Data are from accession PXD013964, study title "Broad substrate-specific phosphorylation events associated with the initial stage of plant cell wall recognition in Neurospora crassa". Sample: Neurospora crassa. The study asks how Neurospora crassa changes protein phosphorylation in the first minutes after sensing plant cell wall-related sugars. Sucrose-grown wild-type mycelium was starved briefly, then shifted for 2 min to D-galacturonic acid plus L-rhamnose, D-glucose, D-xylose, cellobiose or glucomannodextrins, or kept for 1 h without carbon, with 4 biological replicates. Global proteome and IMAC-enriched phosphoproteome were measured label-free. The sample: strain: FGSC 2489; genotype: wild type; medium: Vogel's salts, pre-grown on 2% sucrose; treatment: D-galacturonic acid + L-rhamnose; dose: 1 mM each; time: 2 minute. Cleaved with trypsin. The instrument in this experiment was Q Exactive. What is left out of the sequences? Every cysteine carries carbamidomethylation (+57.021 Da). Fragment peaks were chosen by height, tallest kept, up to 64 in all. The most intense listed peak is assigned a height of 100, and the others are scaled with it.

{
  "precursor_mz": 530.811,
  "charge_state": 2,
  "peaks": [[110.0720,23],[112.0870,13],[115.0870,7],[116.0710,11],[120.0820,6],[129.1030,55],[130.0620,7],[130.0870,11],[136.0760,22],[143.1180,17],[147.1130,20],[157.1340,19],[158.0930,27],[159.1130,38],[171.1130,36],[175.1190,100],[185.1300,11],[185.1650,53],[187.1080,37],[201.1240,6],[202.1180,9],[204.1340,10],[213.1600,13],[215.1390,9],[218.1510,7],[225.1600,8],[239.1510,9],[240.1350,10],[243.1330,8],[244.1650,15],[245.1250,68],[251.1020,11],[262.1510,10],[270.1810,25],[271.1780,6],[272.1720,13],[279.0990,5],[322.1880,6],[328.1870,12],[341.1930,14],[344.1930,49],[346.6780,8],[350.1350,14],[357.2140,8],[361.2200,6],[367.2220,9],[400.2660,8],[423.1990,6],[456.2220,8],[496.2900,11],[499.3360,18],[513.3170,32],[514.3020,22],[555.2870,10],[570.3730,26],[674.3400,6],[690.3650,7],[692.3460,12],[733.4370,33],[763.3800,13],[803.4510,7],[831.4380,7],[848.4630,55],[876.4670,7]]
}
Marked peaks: 112.0870 is R-17 immonium | 136.0760 is Y immonium | 158.0930 is y1-17 | 175.1190 is y1 | 185.1650 is a2 | 213.1600 is b2 | 272.1720 is y2 | 328.1870 is b3 | 350.1350 is internal DYA | 367.2220 is y6^2+ | 400.2660 is y3 | 499.3360 is y4 | 570.3730 is y5 | 733.4370 is y6 | 831.4380 is y7-17 | 848.4630 is y7
Top candidate: VIDYAVKPR (secure, 99%)
PTMs: none
Molecular formula: C49H81N13O13
Monoisotopic mass: 1059.6077 Da
Matched intensity: 36%
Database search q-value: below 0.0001
Protein match: Probable electron transfer flavoprotein subunit beta (NCU07733, Q7S8Q8)
Measured neutral mass: 1059.607 Da
Order taken from the database: V1-I2